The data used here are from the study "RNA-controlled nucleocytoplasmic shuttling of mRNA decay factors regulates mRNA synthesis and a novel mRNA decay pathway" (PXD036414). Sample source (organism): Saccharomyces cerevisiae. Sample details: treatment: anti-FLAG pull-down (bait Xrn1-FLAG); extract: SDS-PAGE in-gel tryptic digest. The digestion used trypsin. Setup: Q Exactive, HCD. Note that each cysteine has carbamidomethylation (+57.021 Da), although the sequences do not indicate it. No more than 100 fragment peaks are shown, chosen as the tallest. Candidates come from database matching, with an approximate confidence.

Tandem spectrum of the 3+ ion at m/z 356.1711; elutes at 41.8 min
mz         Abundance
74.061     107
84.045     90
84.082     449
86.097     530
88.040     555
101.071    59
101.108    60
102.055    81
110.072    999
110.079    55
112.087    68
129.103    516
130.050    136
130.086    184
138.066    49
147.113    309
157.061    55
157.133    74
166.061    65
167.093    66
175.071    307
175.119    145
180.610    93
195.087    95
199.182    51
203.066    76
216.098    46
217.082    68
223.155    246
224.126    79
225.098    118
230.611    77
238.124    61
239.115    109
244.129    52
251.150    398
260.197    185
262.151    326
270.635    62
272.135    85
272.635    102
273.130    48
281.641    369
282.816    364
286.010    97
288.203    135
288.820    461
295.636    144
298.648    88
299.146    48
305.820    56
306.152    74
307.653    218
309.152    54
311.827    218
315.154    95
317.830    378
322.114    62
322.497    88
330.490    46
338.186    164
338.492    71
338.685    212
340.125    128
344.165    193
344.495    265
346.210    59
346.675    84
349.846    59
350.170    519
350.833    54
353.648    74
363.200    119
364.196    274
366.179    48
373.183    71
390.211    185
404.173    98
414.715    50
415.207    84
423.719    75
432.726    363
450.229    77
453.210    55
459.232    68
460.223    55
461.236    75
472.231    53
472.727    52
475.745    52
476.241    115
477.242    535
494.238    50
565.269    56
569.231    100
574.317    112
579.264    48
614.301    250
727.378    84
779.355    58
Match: DSHLHSQSR (very strong, 99%)
Mods: none
Calculated monoisotopic mass: 1065.4952 Da
Error: -3.5 ppm
Matched intensity: 52%
Bond coverage: 8 of 8
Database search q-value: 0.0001
Protein: RNA cytidine acetyltransferase (KRE33, P53914)
Taxon: Saccharomyces cerevisiae
Measured neutral mass: 1065.491 Da
Order not shown by the fragments: none
Peak assignments:
84.045: imm(Q-NH3)
86.097: imm(L/I)
88.040: a1
101.071: imm(Q)
110.072: imm(H)
112.087: imm(R-NH3)
175.071: a2
175.119: y1
203.066: b2
216.098: int SQ
223.155: int HL-CO
225.098: int SH
230.611: y4-NH3^2
251.150: int HL
262.151: y2
288.820: y7^3
295.636: b5^2
298.648: y5-H2O^2
307.653: y5^2
317.830: y8^3
322.114: b3-H2O
340.125: b3
350.170: precursor-H2O^3
364.196: y6^2
373.183: y3-NH3
390.211: y3
423.719: y7-H2O^2
432.726: y7^2
453.210: b4
459.232: y4-H2O
476.241: y8^2
477.242: y4
614.301: y5
727.378: y6